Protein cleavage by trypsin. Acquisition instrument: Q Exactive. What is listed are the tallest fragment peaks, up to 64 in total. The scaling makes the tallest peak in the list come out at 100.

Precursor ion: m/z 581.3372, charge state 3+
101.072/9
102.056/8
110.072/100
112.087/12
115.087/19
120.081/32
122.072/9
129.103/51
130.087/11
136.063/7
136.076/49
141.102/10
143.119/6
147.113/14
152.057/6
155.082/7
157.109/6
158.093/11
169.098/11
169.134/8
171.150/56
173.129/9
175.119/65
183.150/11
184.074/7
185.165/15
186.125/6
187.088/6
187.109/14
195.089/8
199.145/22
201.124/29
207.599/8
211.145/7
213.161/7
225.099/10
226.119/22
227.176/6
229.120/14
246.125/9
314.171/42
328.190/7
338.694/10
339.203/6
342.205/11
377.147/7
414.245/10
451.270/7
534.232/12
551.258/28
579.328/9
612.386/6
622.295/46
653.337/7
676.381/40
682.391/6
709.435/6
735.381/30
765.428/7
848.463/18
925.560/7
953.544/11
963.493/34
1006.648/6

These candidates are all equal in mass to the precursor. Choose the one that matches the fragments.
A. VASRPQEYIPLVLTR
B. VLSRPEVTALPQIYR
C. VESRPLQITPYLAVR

Option B. Matched ions (b and y): 2 for A, 9 for B and 3 for C.

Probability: 99%
Ions assigned: 175.12: y1; 451.27: y3; 579.33: y4; 676.38: y5; 338.69: y5++; 765.43: y13++; 213.16: b2; 682.39: b6; 953.54: b9; 157.11: y1-H2O; 158.09: y1-NH3; 185.17: a2; 339.20: internal LPQ; 101.07: imm Q; 102.06: imm E; 112.09: imm R-NH3; 136.08: imm Y